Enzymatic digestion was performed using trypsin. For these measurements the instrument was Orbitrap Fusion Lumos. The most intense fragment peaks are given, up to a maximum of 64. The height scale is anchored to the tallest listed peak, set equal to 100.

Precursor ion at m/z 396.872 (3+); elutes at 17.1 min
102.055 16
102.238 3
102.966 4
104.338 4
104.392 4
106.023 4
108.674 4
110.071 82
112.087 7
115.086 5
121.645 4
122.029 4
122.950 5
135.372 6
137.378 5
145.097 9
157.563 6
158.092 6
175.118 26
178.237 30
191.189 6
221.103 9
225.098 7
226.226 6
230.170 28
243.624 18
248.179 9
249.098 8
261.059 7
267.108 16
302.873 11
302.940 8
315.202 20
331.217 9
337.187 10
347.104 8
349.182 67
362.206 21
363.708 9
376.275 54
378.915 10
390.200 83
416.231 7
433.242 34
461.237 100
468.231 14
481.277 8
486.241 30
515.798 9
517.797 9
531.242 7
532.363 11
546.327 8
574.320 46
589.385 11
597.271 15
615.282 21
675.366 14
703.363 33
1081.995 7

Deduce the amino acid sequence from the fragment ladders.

With a charge of 3+, the precursor at m/z 396.872 amounts to 1187.594 Da as a neutral molecule.

y series, read from the C-terminus, starting from water plus a proton (19.018):
y1 175.118: +156.100 = R
y3 349.182: +174.064 = perhaps S + S
y4 486.241: +137.059 = H
y5 615.282: +129.041 = E
The gap from the last y ion to the whole peptide (MH+) is 573.32, which corresponds to a gap of unknown composition

From a start of one proton (1.007), the b ions read from the N-terminal end:
b1 390.200: +389.193 = C(+57.02) with the terminal +229.16
b2 461.237: +71.037 = A
b3 574.320: +113.083 = L/I
b4 703.363: +129.043 = E

Putting the steps together: (+229.16)-C(+57.02)ALEH(174.064 Da)R. This is not a full sequence. I and L are not distinguished.

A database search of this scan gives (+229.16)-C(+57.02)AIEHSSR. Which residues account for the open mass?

174.064 = SS (calculated 174.064)
The whole peptide comes to 1187.592 Da, against 1187.594 measured.

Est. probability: 99%
Marked peaks: 175.118 is y1 +R; 349.182 is y3 +SS; 486.241 is y4 +H; 243.624 is y4++; 615.282 is y5 +E; 390.200 is b1 +(+229.16)-C(+57.02); 461.237 is b2 +A; 574.320 is b3 +I; 703.363 is b4 +E; 158.092 is y1-NH3; 468.231 is y4-H2O; 597.271 is y5-H2O; 362.206 is a1; 433.242 is a2; 546.327 is a3; 675.366 is a4; 225.098 is int HS; 249.098 is int EH-H2O; 267.108 is int EH; 102.055 is immonium E; 110.071 is immonium H; 112.087 is immonium R-NH3; 230.170 is cleaved tag